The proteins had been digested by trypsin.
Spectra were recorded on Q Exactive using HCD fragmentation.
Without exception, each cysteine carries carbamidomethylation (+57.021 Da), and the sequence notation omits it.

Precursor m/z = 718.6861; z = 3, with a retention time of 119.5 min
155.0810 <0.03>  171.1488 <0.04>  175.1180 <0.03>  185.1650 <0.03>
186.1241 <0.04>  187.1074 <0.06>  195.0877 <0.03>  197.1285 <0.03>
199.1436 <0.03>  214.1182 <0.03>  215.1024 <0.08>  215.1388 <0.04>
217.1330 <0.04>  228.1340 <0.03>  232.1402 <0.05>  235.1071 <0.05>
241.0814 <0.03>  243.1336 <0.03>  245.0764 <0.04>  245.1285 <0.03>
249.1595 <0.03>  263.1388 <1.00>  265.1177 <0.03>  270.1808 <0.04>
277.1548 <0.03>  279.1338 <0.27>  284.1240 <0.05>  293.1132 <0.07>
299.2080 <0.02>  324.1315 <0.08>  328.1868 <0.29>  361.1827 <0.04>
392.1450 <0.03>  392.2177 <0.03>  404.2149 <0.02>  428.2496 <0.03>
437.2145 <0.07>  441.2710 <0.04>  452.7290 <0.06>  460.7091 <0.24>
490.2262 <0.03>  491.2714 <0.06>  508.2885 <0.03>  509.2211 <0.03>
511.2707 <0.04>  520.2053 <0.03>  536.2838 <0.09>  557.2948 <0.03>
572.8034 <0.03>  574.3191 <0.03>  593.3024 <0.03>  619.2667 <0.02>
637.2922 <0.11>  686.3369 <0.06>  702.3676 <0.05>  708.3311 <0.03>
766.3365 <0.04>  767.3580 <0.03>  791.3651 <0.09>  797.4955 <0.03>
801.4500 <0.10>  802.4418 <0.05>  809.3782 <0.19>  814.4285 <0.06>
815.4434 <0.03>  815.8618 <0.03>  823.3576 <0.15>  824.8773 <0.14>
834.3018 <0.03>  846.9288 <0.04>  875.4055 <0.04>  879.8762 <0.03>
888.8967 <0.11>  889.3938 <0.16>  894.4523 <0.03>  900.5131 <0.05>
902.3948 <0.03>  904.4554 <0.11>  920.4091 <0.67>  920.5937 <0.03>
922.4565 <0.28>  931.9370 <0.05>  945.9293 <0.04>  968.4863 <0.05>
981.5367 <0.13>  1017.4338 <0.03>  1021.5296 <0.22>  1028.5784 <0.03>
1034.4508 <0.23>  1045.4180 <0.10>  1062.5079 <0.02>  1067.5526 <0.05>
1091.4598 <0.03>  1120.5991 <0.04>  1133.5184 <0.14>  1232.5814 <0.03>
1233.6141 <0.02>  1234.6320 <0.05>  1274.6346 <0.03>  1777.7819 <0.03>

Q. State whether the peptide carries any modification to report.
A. Yes, namely deamidation on N7.

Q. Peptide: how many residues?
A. 20 residues in total.

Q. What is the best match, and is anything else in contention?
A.
#1 GHELVGN(deam)TIVVNPGEFEEGR 99%

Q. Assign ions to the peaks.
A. 920.4091: y8 | 922.4565: b9 | 460.7091: y8^2 | 1034.4508: y9 | 1021.5296: b10 | 809.3782: b8 | 823.3576: y7 | 1133.5184: y10 | 637.2922: y5 | 904.4554: b9-H2O | 536.2838: b5 | 791.3651: b8-H2O | 324.1315: b3 | 437.2145: b4 | 452.7290: b9-H2O^2 | 1234.6320: b12 | 284.1240: int. PGE | 232.1402: y2 | 766.3365: y6 | 511.2707: b10^2 | 186.1241: int. VN-CO | 361.1827: y3 | 1120.5991: b11 | 171.1488: int. VV-CO | 215.1388: int. TI | 270.1808: int. LVG | 175.1180: y1 | 508.2885: a5 | 490.2262: y4 | 1232.5814: y11 | 708.3311: b7 | 1017.4338: y9-NH3 | 197.1285: int. TI-H2O | 902.3948: y8-H2O | 509.2211: y9-NH3^2 | 195.0877: b2 | 593.3024: b6 | 243.1336: int. EL | 214.1182: int. VN | 199.1436: int. VV | 155.0810: int. PG